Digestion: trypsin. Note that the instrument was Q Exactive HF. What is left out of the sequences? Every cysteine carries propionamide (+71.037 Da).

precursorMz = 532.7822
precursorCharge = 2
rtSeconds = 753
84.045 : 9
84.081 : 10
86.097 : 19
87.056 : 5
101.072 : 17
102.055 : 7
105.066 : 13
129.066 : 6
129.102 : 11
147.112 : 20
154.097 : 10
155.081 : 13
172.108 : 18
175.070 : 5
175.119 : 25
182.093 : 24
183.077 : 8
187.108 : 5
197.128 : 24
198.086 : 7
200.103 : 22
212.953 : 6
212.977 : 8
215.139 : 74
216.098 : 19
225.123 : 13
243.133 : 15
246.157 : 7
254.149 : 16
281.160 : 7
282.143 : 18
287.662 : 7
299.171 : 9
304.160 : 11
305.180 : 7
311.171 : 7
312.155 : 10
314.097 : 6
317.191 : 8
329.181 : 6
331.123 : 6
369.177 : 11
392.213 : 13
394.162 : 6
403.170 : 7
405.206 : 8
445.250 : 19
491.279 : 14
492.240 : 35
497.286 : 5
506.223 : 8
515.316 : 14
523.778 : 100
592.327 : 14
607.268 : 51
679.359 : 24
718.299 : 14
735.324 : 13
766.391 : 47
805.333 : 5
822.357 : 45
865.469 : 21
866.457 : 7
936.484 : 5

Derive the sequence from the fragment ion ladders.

The neutral mass calculated from the precursor m/z 532.7822 and charge 2+ is 1063.550 Da.

In the y series, reading runs from the C-terminus and begins at water plus a proton (19.018):
y1 147.112: +128.094 = K
y3 305.180: +158.068 = a gap (could be A + S, or G + T, in either order)
y4 392.213: +87.033 = S
y5 491.279: +99.066 = V
y6 592.327: +101.048 = T
y7 679.359: +87.032 = S
y8 766.391: +87.032 = S
y9 865.469: +99.078 = V
From the last y ion up to MH+: 199.09 = a gap (could be A + Q, in either order)

b series (read from the N-terminus; start 1.007, a proton):
b2 200.103: +199.096 = a gap (could be A + Q, in either order)
b3 299.171: +99.068 = V

Combined: [199.096 Da]VSSTVS[158.068 Da]K. These steps give only the mass of each gap.

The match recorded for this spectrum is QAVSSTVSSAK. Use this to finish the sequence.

QA accounts for the 199.096 gap (calc. 199.096).
SA accounts for the 158.068 gap (calc. 158.069).
Total: 1063.551 Da calculated, 1063.550 Da from the precursor.

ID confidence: near certain, 99%
Annotated peaks: [(84.045, "imm. Q-NH3"), (84.081, "imm. K-NH3"), (101.072, "a1"), (129.102, "y1-H2O"), (147.112, "y1"), (172.108, "a2"), (182.093, "b2-H2O"), (183.077, "b2-NH3"), (200.103, "b2"), (281.160, "b3-H2O"), (282.143, "b3-NH3"), (287.662, "y6-H2O^2+"), (299.171, "b3"), (305.180, "y3"), (369.177, "b4-NH3"), (392.213, "y4"), (491.279, "y5"), (523.778, "prec-H2O^2+"), (592.327, "y6"), (679.359, "y7"), (766.391, "y8"), (865.469, "y9")]
Probable second peptide in the scan: ELSQDSTER [z=2] - y1 175.119, b2 243.133, y2 304.160, y3 405.206, y4 492.240, y5 607.268, y6 735.324, y7 822.357